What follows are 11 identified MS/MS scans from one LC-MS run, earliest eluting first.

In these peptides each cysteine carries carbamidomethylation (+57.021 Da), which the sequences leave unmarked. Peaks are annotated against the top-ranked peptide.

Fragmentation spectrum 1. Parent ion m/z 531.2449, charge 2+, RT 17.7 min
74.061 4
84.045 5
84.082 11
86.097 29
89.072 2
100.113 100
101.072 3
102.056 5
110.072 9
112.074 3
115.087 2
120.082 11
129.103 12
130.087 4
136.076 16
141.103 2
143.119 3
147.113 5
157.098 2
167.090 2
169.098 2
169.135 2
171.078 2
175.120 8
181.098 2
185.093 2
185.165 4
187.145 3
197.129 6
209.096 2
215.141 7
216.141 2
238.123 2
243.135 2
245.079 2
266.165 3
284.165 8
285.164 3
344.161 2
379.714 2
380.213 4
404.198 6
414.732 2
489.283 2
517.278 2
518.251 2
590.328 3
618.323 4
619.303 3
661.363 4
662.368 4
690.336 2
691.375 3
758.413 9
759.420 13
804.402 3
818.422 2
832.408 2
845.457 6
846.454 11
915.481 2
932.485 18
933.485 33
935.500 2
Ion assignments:
- 74.061: immonium T
- 84.045: a1+
- 84.082: immonium K-NH3
- 101.072: immonium Q
- 129.103: y1-H2O+
- 130.087: y1-NH3+
- 136.076: immonium Y
- 147.113: y1+
- 181.098: a2+
- 209.096: b2+
- 344.161: a3+
- 404.198: y3+
- 690.336: y6+
Suggested sequence: [Gln->pyro-Glu]-QPYATNPCK, probability 90%

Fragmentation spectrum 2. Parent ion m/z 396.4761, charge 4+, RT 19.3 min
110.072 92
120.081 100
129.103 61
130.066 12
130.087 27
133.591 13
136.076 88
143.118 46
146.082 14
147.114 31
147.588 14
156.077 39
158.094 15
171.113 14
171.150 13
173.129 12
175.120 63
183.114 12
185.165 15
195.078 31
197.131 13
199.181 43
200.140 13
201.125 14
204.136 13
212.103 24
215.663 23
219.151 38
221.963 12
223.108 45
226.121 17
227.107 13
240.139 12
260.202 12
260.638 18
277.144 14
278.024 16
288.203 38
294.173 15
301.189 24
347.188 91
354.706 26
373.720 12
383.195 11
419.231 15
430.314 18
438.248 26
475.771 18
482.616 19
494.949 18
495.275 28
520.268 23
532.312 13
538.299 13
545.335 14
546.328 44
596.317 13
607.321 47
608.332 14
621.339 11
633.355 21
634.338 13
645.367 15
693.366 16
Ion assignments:
- 110.072: immonium H
- 120.081: immonium F
- 158.094: y1-NH3+
- 175.120: y1+
- 260.638: y4++
- 373.720: y6++
- 520.268: y4+
- 532.312: b9++
- 545.335: y9++
- 633.355: y5+
Suggested sequence: SFCVKSKLIAHHR, probability 90%

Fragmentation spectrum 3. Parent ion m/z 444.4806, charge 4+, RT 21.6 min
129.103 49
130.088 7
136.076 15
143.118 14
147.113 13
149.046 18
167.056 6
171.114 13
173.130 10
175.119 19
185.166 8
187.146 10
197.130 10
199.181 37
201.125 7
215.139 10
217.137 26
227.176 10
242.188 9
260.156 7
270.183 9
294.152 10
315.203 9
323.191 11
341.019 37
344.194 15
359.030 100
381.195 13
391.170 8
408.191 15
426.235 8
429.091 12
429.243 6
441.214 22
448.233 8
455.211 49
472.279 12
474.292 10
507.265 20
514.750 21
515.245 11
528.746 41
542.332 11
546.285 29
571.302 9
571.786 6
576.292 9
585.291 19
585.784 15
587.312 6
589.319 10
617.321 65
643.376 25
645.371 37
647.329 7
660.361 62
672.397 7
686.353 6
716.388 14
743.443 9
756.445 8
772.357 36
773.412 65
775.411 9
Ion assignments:
- 129.103: y1-H2O+
- 130.088: y1-NH3+
- 136.076: immonium Y
- 147.113: y1+
- 294.152: y2+
- 344.194: y3-CH4SO+
- 391.170: y3-NH3+
- 408.191: y3+
- 455.211: b6++
- 507.265: y4+
- 528.746: b7++
- 542.332: y5-CH4SO+
- 576.292: b8-H2O++
- 585.291: b8++
- 772.357: b5+
Suggested sequence: YREWHHFLVVNM[Oxidation]K, probability 99%

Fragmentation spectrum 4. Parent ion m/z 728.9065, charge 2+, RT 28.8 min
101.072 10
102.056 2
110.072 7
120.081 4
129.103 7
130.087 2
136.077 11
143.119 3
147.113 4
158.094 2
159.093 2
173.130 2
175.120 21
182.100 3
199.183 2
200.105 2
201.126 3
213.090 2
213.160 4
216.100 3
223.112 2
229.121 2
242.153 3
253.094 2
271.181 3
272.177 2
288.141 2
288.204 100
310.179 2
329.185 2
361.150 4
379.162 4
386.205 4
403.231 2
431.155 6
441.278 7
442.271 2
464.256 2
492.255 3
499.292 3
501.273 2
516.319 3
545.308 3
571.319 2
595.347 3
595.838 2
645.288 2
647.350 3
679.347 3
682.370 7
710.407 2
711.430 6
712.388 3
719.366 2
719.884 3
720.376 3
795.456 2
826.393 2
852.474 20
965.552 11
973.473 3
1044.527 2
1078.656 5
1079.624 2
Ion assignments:
- 101.072: immonium Q
- 102.056: immonium E
- 110.072: immonium H
- 136.077: immonium Y
- 158.094: y1-NH3+
- 175.120: y1+
- 216.100: internal SQ
- 223.112: a2+
- 242.153: internal QL
- 271.181: y2-NH3+
- 288.204: y2+
- 329.185: internal SQL
- 361.150: b3-H2O+
- 379.162: b3+
- 442.271: internal SQLL
- 464.256: a4+
- 492.255: b4+
- 545.308: y4+
- 595.347: y10-NH3++
- 682.370: y5+
- 719.884: p-H2O++
- 720.376: p-NH3++
- 795.456: y6+
- 852.474: y7+
- 965.552: y8+
- 1078.656: y9+
Suggested sequence: YSQLLGLHEQLR, probability 99%

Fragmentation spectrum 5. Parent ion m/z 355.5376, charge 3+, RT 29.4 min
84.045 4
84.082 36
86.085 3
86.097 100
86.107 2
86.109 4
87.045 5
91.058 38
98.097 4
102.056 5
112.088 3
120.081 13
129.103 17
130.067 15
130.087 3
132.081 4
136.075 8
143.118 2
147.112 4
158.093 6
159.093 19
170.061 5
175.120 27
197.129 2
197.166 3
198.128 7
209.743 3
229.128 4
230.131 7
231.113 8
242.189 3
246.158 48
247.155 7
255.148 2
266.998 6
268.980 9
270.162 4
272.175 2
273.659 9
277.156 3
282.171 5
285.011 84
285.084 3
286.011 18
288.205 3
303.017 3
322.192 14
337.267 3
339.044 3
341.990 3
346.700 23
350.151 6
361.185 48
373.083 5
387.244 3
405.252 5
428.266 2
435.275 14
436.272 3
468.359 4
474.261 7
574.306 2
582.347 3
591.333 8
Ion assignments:
- 84.082: immonium K-NH3
- 86.097: immonium L/I
- 112.088: immonium R-NH3
- 136.075: immonium Y
- 158.093: y1-NH3+
- 159.093: immonium W
- 175.120: y1+
- 229.128: y2-NH3+
- 242.189: b2+
- 246.158: y2+
- 361.185: y3+
- 387.244: b3-H2O+
- 405.252: b3+
- 574.306: b4-NH3+
- 591.333: b4+
Suggested sequence: KLYWLDAR, probability 99%

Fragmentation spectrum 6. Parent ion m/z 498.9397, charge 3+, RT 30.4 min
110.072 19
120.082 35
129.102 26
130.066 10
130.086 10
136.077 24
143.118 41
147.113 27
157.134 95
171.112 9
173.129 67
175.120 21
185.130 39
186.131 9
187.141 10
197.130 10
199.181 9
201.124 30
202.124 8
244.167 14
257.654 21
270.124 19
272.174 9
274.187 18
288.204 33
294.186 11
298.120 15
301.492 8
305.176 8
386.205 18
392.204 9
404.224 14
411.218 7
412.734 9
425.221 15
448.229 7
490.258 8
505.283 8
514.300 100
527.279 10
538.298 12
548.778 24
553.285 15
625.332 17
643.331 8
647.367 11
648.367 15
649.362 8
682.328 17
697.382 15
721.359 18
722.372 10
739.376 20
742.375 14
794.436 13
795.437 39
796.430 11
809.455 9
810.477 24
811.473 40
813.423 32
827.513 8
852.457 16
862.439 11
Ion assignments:
- 110.072: immonium H
- 175.120: y1+
- 257.654: y4++
- 288.204: y2+
- 425.221: b4+
- 514.300: y4+
- 527.279: y9-NH3++
- 538.298: b5+
- 625.332: b6+
- 721.359: b7-H2O+
- 739.376: b7+
- 852.457: b8+
Suggested sequence: SSIHISNLEPELR, probability 99%

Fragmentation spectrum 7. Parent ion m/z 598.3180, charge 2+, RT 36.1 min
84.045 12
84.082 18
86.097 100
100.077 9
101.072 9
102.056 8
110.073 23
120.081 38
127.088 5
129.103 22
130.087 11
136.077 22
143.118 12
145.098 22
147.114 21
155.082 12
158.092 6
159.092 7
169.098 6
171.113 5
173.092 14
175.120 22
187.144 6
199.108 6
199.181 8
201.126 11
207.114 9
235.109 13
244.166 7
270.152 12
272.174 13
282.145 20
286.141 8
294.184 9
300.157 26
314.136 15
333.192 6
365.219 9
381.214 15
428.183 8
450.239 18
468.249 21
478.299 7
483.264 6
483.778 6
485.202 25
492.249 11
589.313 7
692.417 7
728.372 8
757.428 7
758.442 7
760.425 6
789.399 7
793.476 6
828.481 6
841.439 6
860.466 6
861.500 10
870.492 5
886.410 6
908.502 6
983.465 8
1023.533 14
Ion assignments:
- 84.082: immonium K-NH3
- 86.097: immonium L/I
- 120.081: immonium F
- 129.103: y1-H2O+
- 130.087: y1-NH3+
- 145.098: a2+
- 147.114: y1+
- 155.082: b2-H2O+
- 173.092: b2+
- 294.184: y2+
- 365.219: y3+
- 478.299: y4+
- 589.313: p-H2O++
- 793.476: y7+
- 908.502: y8+
- 1023.533: y9+
Suggested sequence: ATDDTTLLAFK, probability 99%

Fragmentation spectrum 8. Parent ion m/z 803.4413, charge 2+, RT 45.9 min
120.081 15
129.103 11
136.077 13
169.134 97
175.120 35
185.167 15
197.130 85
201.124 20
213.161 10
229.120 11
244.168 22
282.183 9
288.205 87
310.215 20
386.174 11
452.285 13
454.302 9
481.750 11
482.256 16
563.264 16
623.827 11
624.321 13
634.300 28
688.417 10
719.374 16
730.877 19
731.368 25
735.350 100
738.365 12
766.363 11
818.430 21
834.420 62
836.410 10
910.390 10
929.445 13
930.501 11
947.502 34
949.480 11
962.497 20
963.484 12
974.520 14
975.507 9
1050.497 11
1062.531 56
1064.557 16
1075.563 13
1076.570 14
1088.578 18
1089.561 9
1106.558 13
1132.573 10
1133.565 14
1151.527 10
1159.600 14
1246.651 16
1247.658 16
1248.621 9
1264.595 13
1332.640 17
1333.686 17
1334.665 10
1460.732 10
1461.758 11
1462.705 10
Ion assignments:
- 120.081: immonium F
- 175.120: y1+
- 201.124: b2+
- 282.183: b3-H2O+
- 719.374: y6+
- 738.365: y14-NH3++
- 818.430: y7+
- 974.520: y9+
- 1075.563: b11+
- 1076.570: b11+ isotope
- 1088.578: y10+
- 1159.600: y11+
Suggested sequence: LSVFANGVVTSIQDR, probability 90%

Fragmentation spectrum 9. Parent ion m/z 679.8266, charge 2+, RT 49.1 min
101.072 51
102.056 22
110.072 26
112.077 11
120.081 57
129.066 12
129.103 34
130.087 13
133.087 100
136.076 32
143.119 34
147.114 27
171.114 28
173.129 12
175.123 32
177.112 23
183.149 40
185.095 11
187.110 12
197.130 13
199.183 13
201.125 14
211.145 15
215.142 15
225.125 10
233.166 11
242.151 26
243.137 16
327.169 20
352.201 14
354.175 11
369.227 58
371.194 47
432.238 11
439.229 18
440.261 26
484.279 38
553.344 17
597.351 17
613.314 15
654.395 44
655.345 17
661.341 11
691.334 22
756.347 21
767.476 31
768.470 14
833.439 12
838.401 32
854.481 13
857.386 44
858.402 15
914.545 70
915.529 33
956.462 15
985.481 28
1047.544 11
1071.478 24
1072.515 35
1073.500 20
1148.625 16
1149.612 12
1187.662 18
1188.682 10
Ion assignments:
- 101.072: immonium Q
- 120.081: immonium F
- 175.123: y1+
- 432.238: y3+
- 691.334: y5+
- 838.401: y6+
- 985.481: y7+
- 1072.515: y8+
Suggested sequence: TGQSFFCVWAR, probability 90%
Looks chimeric with: IQEIIEQLDVTTSEYEK (3+, m/z 680.02): y1+ 147.114, b2+ 242.151, b3+ 371.194, b4+ 484.279, y6+ 756.347, y8+ 956.462

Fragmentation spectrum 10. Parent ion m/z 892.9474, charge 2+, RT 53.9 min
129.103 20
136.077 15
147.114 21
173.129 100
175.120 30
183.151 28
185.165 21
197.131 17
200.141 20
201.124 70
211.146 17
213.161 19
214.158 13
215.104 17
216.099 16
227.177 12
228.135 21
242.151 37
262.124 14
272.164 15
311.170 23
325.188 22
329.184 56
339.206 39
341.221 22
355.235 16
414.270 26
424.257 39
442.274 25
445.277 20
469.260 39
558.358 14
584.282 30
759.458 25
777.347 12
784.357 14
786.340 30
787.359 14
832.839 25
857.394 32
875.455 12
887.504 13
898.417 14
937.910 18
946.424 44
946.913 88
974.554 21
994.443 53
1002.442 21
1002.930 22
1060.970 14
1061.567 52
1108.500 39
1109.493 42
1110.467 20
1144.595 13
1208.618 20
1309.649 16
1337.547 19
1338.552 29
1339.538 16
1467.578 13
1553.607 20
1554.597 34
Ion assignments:
- 129.103: y1-H2O+
- 147.114: y1+
- 215.104: b2+
- 445.277: y4+
- 558.358: y5+
- 887.504: y8+
- 974.554: y9+
- 1061.567: y10+
- 1208.618: y11+
- 1309.649: y12+
Suggested sequence: VDFNTM[Oxidation]SSTDLLNALK, probability 90%
Looks chimeric with: TVAGIIVEPIQSEGGDNHASDDFFR (3+, m/z 892.10): y1+ 175.120, b2+ 201.124, b4+ 329.184, y4+ 584.282, y6+ 786.340, y8+ 994.443, y12+ 1337.547

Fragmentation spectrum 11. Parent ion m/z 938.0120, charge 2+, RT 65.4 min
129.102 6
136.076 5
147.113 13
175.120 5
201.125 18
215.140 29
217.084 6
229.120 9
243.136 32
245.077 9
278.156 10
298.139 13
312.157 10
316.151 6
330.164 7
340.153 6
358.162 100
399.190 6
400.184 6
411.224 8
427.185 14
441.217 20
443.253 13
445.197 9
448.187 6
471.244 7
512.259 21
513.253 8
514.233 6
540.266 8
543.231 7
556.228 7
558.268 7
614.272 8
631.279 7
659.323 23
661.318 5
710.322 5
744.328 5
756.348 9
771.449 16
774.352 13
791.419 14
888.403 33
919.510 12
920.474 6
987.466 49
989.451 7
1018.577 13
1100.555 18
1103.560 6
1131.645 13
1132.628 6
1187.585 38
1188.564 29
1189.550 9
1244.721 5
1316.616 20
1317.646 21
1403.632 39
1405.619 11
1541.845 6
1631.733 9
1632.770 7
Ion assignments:
- 175.120: y1+
- 631.279: b6+
- 771.449: y14++
- 791.419: y7+
- 919.510: y8+
- 1018.577: y9+
- 1131.645: y10+
- 1244.721: y11+
- 1541.845: y14+
Suggested sequence: DAFPEAIIVKPSDIFGR, probability 90%
Looks chimeric with: LEDLSESIVNDFAYMK (2+, m/z 937.46): y1+ 147.113, b2+ 243.136, y2+ 278.156, b3+ 358.162, y4+ 512.259, y6+ 774.352, y7+ 888.403, y8+ 987.466, b10+ 1100.555, y10+ 1187.585

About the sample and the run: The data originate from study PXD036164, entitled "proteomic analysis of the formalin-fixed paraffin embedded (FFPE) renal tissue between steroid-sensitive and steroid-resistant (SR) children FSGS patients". Taxon: Homo sapiens. Recorded for this sample: material: kidney biopsy, formalin-fixed paraffin-embedded; clinical group: focal segmental glomerulosclerosis (children). The protease here was trypsin. Spectra from Q Exactive HF, fragmentation method HCD.